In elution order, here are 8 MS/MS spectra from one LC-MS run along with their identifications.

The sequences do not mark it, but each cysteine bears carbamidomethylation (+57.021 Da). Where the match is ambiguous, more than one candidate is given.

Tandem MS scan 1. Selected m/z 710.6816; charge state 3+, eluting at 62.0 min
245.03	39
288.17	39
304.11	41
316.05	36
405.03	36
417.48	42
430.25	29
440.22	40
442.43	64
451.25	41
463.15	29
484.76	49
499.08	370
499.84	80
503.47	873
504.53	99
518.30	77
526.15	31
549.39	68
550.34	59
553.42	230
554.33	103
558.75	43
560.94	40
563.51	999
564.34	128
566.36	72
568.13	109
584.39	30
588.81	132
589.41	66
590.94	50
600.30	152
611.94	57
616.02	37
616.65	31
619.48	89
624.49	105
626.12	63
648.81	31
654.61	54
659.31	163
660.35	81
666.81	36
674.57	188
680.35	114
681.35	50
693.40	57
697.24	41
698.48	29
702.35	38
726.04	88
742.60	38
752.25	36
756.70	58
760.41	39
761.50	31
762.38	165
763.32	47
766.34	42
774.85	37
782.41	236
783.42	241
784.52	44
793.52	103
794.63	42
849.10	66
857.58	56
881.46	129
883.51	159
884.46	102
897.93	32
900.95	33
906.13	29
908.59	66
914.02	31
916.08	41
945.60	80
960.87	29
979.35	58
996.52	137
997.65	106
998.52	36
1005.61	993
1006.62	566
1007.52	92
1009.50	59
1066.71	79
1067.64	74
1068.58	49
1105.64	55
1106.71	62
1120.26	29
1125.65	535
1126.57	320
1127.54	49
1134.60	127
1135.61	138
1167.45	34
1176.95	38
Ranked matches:
* SGRPSDPWLEPDINDYLR, near certain
Mods: none | Chemical formula: C94H140N26O31 | Observed mass: 2129.023 Da
Explained peaks:
- 288.17: y2
- 451.25: y3
- 499.08: b9²⁺
- 503.47: y8²⁺
- 563.51: b10²⁺
- 566.36: y4
- 568.13: y9²⁺
- 600.30: b6
- 611.94: b11²⁺
- 624.49: y10²⁺
- 680.35: y5
- 681.35: y5 13C
- 726.04: b13²⁺
- 793.52: y6
- 794.63: y6 13C
- 883.51: b8
- 884.46: b8 13C
- 908.59: y7
- 996.52: b9
- 997.65: b9 13C
- 1005.61: y8
- 1006.62: y8 13C
- 1125.65: b10
- 1126.57: b10 13C
- 1134.60: y9

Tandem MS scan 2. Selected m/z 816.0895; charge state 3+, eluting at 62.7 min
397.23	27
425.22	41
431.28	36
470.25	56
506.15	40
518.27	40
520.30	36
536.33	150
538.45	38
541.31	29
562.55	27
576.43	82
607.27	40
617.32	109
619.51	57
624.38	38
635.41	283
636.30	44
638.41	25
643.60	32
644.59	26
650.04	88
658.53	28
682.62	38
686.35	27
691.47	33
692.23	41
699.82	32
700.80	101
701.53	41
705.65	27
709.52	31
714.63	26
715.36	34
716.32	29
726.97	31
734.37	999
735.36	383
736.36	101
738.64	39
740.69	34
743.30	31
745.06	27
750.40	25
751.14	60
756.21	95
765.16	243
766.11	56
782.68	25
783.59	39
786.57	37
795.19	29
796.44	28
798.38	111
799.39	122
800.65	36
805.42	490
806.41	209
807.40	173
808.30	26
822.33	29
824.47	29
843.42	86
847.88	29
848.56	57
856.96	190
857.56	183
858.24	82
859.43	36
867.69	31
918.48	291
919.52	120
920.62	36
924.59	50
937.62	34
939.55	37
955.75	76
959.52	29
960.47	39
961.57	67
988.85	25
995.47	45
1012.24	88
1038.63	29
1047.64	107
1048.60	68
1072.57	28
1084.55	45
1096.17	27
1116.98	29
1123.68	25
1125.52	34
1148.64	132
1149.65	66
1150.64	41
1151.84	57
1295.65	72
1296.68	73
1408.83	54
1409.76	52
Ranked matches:
* TITDKGVSHVLFTEIAPMMAER, near certain
Mods: none | Chemical formula: C107H176N28O33S2 | Observed mass: 2445.247 Da
Explained peaks:
- 431.28: b4
- 541.31: b5-H2O
- 576.43: b11²⁺
- 650.04: b12²⁺
- 700.80: b13²⁺
- 715.36: b7
- 734.37: y6
- 735.36: y6 13C
- 756.21: b14-H2O²⁺
- 765.16: b14²⁺
- 805.42: y7
- 806.41: y7 13C
- 856.96: b16²⁺
- 918.48: y8
- 919.52: y8 13C
- 939.55: b9
- 1038.63: b10
- 1047.64: y9
- 1048.60: y9 13C
- 1148.64: y10
- 1149.65: y10 13C
- 1295.65: y11
- 1296.68: y11 13C
- 1408.83: y12
- 1409.76: y12 13C

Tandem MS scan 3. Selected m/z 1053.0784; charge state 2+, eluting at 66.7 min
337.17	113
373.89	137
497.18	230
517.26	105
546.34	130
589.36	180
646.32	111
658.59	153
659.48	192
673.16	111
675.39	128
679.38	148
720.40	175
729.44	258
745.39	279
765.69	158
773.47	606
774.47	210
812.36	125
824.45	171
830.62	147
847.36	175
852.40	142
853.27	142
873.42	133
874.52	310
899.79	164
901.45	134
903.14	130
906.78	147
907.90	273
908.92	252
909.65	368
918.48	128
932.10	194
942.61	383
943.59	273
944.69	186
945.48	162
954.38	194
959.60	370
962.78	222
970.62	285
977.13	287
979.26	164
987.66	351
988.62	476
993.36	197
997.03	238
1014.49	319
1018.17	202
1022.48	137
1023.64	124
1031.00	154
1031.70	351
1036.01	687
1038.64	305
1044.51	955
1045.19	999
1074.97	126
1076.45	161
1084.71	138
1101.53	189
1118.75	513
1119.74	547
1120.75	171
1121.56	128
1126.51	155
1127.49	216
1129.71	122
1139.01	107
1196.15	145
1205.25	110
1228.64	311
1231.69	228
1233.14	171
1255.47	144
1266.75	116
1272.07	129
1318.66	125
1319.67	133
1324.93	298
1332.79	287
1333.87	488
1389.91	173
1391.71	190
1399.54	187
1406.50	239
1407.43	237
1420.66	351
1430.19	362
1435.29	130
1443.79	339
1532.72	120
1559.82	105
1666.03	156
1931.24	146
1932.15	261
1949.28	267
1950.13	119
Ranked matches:
* RIGIGFETIPGISAFSAAAAR, near certain
Mods: none | Chemical formula: C95H153N27O27 | Observed mass: 2104.142 Da
Explained peaks:
- 546.34: y6
- 675.39: y7-H2O
- 745.39: a7
- 773.47: b7
- 774.47: b7 13C
- 874.52: b8
- 909.65: y19-H2O²⁺
- 959.60: a9
- 970.62: b9-NH3
- 987.66: b9
- 1044.51: prec-H2O²⁺
- 1084.71: b10
- 1118.75: y12
- 1231.69: y13
- 1332.79: y14
- 1559.82: b15
- 1666.03: y17

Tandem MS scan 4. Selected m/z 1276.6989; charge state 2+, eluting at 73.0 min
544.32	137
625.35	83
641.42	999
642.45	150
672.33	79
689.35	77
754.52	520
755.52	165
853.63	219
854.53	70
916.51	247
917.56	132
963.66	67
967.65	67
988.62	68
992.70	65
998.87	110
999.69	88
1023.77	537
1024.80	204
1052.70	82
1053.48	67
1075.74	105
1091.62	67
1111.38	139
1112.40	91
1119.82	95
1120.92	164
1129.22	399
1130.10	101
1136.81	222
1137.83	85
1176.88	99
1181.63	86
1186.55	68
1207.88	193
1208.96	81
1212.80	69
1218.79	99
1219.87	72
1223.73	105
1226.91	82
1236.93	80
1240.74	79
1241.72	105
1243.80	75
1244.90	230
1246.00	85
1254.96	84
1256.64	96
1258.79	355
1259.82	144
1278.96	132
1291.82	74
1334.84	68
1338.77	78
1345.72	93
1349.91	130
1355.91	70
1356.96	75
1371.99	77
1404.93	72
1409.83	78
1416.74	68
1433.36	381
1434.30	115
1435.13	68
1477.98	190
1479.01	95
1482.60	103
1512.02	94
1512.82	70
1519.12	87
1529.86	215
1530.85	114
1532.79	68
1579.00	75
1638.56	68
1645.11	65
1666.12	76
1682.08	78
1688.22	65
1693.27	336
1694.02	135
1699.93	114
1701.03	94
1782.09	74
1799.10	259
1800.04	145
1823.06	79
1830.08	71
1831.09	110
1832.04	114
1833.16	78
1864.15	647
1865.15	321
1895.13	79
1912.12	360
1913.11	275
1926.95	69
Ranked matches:
* SAAVNM[Oxidation]VPTSTGAAAAIGLVIPQLAGR, near certain
Mods: oxidation on M6 | Chemical formula: C110H190N32O35S | Observed mass: 2551.383 Da
Explained peaks:
- 544.32: y5
- 641.42: y6
- 642.45: y6 13C
- 672.33: b7-NH3
- 689.35: b7
- 754.52: y7
- 755.52: y7 13C
- 853.63: y8
- 854.53: y8 13C
- 1023.77: y10
- 1024.80: y10 13C
- 1075.74: b11
- 1119.82: y11-NH3
- 1136.81: y11
- 1137.83: y11 13C
- 1186.55: b13-NH3
- 1207.88: y12
- 1208.96: y12 13C
- 1256.64: b14-H2O
- 1278.96: y13
- 1345.72: b15
- 1349.91: y14
- 1416.74: b16
- 1477.98: y16
- 1479.01: y16 13C
- 1529.86: b17
- 1530.85: b17 13C
- 1579.00: y17
- 1666.12: y18
- 1682.08: b19-H2O
- 1699.93: b19
- 1701.03: b19 13C
- 1782.09: b20-NH3
- 1799.10: b20
- 1800.04: b20 13C
- 1864.15: y20
- 1865.15: y20 13C
- 1895.13: b21-NH3
- 1912.12: b21
- 1913.11: b21 13C

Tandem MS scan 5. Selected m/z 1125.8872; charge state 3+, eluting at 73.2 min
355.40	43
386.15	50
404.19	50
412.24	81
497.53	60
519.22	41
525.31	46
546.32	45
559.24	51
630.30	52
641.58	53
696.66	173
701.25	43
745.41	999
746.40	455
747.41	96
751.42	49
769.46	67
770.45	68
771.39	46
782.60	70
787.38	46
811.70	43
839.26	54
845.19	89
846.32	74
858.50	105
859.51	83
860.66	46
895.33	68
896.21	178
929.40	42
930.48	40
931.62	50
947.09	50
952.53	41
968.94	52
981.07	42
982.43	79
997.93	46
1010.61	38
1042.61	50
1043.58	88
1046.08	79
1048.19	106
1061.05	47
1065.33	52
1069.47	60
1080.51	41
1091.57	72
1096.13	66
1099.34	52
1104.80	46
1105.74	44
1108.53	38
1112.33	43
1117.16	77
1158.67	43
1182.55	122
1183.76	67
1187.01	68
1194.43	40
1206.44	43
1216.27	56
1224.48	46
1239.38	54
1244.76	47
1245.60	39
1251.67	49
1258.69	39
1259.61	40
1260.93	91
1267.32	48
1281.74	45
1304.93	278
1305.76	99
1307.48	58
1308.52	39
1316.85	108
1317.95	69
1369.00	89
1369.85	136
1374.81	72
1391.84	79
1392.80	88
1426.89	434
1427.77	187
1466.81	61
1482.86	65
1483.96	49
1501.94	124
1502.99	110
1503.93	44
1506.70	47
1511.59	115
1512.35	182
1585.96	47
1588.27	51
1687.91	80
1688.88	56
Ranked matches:
* ALGLGIDEPVETYSTSTHLFSDLAIPEDATGR, very likely
Mods: none | Chemical formula: C148H231N37O53 | Observed mass: 3374.640 Da
Explained peaks:
- 355.40: b4
- 404.19: y4
- 412.24: b5
- 519.22: y5
- 525.31: b6
- 630.30: y6-H2O
- 696.66: y13²⁺
- 745.41: y7
- 746.40: y7 13C
- 751.42: b8-H2O
- 769.46: b8
- 858.50: y8
- 929.40: y9
- 1042.61: y10
- 1244.76: y12
- 1245.60: y12 13C
- 1369.00: y25²⁺
- 1391.84: y13
- 1482.86: y27²⁺
- 1511.59: y28²⁺

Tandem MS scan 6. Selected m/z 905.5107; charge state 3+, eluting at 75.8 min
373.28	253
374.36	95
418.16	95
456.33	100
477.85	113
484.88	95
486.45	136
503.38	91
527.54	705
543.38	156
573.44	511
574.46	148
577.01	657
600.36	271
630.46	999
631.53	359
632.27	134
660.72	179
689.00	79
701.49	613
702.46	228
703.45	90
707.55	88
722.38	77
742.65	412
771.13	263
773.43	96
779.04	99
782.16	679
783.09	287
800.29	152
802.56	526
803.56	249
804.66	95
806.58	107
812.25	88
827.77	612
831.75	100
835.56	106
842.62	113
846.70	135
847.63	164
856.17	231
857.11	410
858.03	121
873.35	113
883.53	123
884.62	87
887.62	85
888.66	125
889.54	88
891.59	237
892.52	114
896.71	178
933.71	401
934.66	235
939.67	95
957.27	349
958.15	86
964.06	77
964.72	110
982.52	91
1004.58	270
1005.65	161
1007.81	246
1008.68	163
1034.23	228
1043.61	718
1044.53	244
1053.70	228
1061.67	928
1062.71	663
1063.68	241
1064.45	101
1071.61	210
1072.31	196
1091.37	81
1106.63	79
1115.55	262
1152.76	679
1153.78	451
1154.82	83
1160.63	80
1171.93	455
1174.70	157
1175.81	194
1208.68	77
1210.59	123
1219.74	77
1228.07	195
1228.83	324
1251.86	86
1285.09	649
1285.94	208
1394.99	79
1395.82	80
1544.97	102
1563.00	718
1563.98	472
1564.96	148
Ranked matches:
* GRPSPLVAGFAVPAGYLGAMTAGSLLLK, near certain
Mods: none | Chemical formula: C125H204N32O33S | Observed mass: 2713.510 Da
Explained peaks:
- 373.28: y3
- 486.45: y4
- 527.54: b11²⁺
- 573.44: y5
- 574.46: y5 13C
- 577.01: b12²⁺
- 630.46: y6
- 631.53: y6 13C
- 689.00: y14-H2O²⁺
- 701.49: y7
- 702.46: y7 13C
- 707.55: b7
- 771.13: b16²⁺
- 782.16: y16²⁺
- 802.56: y8
- 803.56: y8 13C
- 827.77: b17²⁺
- 831.75: y17²⁺
- 835.56: b9
- 856.17: b18²⁺
- 891.59: b19²⁺
- 933.71: y9
- 934.66: y9 13C
- 957.27: b20²⁺
- 982.52: b10
- 1004.58: y10 or y21²⁺
- 1007.81: b21²⁺
- 1034.23: b22-H2O²⁺
- 1053.70: b11
- 1061.67: y11
- 1062.71: y11 13C
- 1071.61: b23²⁺
- 1152.76: b12
- 1153.78: b12 13C
- 1171.93: b25²⁺
- 1174.70: y12
- 1285.09: b27²⁺
- 1394.99: y14
- 1395.82: y14 13C
- 1563.00: y16
- 1563.98: y16 13C

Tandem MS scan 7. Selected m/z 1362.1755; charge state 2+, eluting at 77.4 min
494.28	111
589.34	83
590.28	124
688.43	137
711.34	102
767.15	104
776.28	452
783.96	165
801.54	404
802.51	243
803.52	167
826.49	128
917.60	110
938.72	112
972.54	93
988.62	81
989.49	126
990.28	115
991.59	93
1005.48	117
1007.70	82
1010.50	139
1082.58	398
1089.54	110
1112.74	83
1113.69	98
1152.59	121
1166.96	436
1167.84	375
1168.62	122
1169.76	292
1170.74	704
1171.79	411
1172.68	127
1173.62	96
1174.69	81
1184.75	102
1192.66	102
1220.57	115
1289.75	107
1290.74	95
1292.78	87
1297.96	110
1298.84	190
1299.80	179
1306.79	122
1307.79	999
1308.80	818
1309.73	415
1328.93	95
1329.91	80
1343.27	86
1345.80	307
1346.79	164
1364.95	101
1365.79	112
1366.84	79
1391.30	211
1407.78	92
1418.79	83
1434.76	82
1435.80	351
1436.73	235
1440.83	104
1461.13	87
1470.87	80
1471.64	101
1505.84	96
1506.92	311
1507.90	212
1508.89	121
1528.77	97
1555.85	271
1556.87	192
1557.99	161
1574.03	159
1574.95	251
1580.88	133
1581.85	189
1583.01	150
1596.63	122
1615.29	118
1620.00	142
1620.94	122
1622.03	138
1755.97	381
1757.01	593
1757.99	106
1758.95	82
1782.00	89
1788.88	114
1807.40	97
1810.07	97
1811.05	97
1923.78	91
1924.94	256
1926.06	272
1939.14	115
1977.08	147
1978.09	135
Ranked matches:
* WIFDADGNWLAAGHGPVDLVWVER, very likely
Mods: none | Chemical formula: C128H179N33O34 | Observed mass: 2722.336 Da
Explained peaks:
- 589.34: y4
- 688.43: y5
- 801.54: y6
- 802.51: y6 13C
- 988.62: y18²⁺
- 1112.74: y9
- 1169.76: y10
- 1289.75: b11 or y11-NH3
- 1306.79: y11
- 1434.76: y13
- 1505.84: y14

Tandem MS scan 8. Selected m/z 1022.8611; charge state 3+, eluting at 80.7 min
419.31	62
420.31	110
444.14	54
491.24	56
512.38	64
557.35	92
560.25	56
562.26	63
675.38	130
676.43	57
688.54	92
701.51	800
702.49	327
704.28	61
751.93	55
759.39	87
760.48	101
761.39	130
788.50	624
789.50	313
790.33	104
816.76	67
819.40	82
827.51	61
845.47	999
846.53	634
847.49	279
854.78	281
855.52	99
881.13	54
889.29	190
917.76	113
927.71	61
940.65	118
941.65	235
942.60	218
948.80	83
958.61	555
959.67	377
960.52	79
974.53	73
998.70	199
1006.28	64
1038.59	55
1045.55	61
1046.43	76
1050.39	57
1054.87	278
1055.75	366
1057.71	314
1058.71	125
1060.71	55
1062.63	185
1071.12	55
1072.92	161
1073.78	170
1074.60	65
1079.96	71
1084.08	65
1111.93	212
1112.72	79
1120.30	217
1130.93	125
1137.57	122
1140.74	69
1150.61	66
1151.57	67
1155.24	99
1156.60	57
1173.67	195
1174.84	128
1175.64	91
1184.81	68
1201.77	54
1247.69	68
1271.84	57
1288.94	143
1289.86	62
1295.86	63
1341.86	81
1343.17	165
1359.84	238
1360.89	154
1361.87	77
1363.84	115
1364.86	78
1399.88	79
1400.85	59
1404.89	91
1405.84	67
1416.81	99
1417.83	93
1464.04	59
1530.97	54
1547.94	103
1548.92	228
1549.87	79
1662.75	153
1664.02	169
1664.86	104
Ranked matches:
* TTTSAIIASILTDAGMDPSYVIGSPLATSGR, near certain
Mods: none | Chemical formula: C132H220N34O47S | Observed mass: 3065.561 Da
Explained peaks:
- 420.31: y4
- 491.24: y5
- 557.35: b6-H2O
- 688.54: b7
- 701.51: y7
- 702.49: y7 13C
- 759.39: b8
- 760.48: y15²⁺
- 788.50: y8
- 789.50: y8 13C
- 827.51: y9-H2O
- 845.47: y9
- 854.78: y17²⁺
- 940.65: y10-H2O
- 941.65: b10-H2O or y10-NH3
- 958.61: y10
- 1057.71: y11
- 1058.71: y11 13C
- 1111.93: b22²⁺
- 1173.67: b12
- 1174.84: b12 13C
- 1288.94: b26²⁺
- 1341.86: b14-H2O
- 1359.84: b14
- 1360.89: b14 13C
- 1404.89: y14
- 1405.84: y14 13C
- 1416.81: b15
- 1417.83: b15 13C
- 1547.94: b16
- 1662.75: b17

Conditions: The sample material stems from Cutibacterium granulosum DSM 20700. The enzyme used for digestion was trypsin. Mass spectrometer Orbitrap Fusion Lumos, fragmentation CID. Low-resolution MS/MS; allow 0.5 m/z on fragment masses.